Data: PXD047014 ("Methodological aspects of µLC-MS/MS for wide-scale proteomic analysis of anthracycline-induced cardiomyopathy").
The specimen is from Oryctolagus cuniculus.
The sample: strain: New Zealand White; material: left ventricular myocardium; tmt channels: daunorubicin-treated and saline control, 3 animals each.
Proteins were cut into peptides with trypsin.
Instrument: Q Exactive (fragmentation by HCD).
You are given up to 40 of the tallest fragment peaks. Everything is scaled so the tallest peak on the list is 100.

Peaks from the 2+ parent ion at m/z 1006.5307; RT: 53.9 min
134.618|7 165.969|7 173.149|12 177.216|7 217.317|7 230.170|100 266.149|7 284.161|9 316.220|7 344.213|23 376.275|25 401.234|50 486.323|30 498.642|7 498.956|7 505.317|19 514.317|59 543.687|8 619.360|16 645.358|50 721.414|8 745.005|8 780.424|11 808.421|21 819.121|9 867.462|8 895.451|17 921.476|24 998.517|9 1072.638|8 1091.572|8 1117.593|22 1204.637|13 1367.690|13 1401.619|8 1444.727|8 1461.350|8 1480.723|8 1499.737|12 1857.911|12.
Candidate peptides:
- [+229.1629]-NGIMYSPVSNTNEK[+229.1629] (99%)
Backbone bonds with an ion: 10 of 13
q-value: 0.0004
Species: Oryctolagus cuniculus
Observed mass: 2011.047 Da
Matched peaks:
m/z 230.170: cleaved tag
m/z 266.149: SPV-H2O internal
m/z 284.161: SPV internal
m/z 316.220: a1
m/z 344.213: b1
m/z 376.275: y1
m/z 401.234: b2
m/z 486.323: a3
m/z 505.317: y2
m/z 514.317: b3
m/z 619.360: y3
m/z 645.358: b4
m/z 780.424: a5
m/z 808.421: b5
m/z 867.462: a6
m/z 895.451: b6
m/z 921.476: y6
m/z 1091.572: b8
m/z 1117.593: y8
m/z 1204.637: y9
m/z 1367.690: y10
m/z 1480.723: y11-H2O